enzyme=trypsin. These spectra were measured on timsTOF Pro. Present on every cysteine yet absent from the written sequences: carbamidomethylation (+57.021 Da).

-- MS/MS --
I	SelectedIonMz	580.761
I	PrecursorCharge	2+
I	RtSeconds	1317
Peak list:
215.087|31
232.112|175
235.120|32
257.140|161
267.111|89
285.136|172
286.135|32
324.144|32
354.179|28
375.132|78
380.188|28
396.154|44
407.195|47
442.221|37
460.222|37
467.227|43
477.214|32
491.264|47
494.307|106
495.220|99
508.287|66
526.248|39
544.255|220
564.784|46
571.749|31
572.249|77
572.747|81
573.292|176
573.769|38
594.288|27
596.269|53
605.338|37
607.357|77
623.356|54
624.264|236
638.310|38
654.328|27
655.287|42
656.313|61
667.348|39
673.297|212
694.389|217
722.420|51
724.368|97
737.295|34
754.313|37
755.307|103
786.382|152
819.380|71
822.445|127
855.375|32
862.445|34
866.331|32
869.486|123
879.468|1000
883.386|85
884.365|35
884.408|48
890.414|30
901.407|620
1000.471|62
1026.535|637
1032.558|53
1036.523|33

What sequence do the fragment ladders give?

Precursor at m/z 580.761 and 2+, hence neutral mass 1159.507 Da.

y series read C-terminus first; origin at water plus a proton (19.018):
y ion 407.195: +388.177 = a gap that this step does not resolve
y ion 544.255: +137.060 = H
y ion 673.297: +129.042 = E
y ion 786.382: +113.085 = L/I
y ion 901.407: +115.025 = D
y ion 1000.471: +99.064 = V
Between the last y ion and the whole peptide (MH+): 160.04 = C(+57.02)

b series, reading in from the N-terminus, initial value a proton (1.007):
b ion 375.132: +374.125 = a gap that this step does not resolve
b ion 754.313: +379.181 = a gap that this step does not resolve
MH+ minus water minus the last b ion: 388.19 = a gap that this step does not resolve

Together the steps give CVDLEH(388.177 Da), with each open stretch written as its mass. Mass does not tell L from I, so L stands for either.

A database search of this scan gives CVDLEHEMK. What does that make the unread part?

388.177 = EMK (calculated 388.178)
Total: 1159.500 Da calculated, 1159.507 Da from the precursor.

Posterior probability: 99%
Peak annotations:
232.112,a2
375.132,b3
396.154,EHE internal
407.195,y3
495.220,DLEH internal
526.248,y4-18
544.255,y4
571.749,parent-18^2
572.249,parent-17^2
572.747,parent-17^2 iso1
655.287,y5-18
673.297,y5
754.313,b6
786.382,y6
901.407,y7
1000.471,y8